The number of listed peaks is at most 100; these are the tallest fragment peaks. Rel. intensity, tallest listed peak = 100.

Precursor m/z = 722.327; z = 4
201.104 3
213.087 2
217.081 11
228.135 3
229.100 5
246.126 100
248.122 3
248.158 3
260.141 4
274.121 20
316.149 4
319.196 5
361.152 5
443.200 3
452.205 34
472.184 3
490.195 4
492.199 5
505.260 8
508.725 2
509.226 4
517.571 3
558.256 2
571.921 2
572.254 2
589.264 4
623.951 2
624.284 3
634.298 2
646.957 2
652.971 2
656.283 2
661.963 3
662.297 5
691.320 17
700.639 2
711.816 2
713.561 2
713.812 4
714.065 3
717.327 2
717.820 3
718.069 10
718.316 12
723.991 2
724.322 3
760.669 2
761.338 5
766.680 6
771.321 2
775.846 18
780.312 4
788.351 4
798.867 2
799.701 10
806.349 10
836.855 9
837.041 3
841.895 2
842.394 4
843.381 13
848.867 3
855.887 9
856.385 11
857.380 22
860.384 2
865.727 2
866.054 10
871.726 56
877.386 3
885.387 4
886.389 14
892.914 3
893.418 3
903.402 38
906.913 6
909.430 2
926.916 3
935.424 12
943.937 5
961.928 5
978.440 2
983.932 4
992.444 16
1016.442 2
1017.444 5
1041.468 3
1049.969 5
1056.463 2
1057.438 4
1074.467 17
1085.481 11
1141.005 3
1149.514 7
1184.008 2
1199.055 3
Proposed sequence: no peptide assigned
Neutral mass: 2885.279 Da

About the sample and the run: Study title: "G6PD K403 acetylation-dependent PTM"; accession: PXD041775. The sample derives from Homo sapiens. Digested with trypsin. The fragmentation method was HCD, and the measurements were made on Q Exactive.